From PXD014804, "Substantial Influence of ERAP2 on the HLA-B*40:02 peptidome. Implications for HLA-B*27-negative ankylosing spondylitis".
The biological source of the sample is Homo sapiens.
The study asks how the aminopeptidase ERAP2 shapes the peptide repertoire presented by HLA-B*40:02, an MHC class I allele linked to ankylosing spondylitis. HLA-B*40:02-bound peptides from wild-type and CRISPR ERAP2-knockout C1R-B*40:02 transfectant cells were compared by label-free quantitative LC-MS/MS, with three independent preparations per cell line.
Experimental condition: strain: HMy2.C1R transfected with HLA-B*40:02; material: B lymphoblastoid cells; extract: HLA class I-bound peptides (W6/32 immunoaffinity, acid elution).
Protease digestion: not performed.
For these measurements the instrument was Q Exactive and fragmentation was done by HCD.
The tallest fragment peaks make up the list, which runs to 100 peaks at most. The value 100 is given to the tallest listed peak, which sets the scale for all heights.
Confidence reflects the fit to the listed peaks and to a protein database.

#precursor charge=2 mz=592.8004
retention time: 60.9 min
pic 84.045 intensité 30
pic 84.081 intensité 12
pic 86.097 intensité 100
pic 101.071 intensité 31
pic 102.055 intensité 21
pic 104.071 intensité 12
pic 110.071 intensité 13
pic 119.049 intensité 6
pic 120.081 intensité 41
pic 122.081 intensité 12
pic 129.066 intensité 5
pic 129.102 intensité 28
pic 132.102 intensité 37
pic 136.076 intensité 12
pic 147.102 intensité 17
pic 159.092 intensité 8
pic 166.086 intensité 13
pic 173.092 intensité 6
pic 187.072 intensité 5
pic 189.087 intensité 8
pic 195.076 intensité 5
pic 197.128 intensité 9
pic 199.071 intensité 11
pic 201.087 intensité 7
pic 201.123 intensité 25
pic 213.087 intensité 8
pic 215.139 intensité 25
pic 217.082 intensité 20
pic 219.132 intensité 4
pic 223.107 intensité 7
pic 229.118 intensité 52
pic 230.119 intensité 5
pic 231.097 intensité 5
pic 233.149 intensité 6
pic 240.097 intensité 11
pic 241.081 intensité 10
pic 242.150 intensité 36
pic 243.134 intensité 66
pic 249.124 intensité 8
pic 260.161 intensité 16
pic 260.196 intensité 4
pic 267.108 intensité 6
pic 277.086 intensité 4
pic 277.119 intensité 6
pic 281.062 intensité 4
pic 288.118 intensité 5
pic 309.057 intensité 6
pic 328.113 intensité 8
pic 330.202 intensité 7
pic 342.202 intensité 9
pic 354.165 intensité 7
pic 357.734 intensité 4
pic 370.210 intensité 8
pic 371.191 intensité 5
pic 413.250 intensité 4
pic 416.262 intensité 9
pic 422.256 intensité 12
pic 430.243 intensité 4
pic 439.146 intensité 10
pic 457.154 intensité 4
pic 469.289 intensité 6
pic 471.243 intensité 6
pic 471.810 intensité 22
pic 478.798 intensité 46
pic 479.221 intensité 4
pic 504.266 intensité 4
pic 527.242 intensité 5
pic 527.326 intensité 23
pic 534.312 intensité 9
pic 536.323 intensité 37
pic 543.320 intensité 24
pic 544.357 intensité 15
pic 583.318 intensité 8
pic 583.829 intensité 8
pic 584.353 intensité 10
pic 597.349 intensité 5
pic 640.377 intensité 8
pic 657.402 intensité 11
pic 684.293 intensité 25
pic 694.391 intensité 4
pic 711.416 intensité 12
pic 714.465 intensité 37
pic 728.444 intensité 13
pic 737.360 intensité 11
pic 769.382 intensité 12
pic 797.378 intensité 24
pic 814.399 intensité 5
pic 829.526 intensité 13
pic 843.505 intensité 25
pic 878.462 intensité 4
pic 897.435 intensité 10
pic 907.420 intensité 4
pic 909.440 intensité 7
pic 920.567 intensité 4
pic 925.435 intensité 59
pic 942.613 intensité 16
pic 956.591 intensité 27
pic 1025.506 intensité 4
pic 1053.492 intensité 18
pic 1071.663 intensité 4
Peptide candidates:
1) (pyro)-QESEARIQQL (0.99)
Mods: cyclisation to pyroglutamate on the N-terminus | Calculated mass: 1183.5833 Da | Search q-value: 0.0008 | Protein's organism: Homo sapiens | Precursor neutral mass: 1183.586 Da | Order not fixed by the main ion series: Q1-E2
Peak identities:
mz,ion
132.102,y1
260.161,y2
657.402,y5
728.444,y6
241.081,b2
328.113,b3
457.154,b4
684.293,b6
797.378,b7
925.435,b8
1053.492,b9
242.150,y2-H2O
243.134,y2-NH3
370.210,y3-H2O
371.191,y3-NH3
640.377,y5-NH3
711.416,y6-NH3
439.146,b4-H2O
907.420,b8-H2O
84.045,a1
213.087,a2
769.382,a7
897.435,a8
288.118,int(SEA)
469.289,int(ARIQ)
86.097,L/I immonium
101.071,Q immonium
102.055,E immonium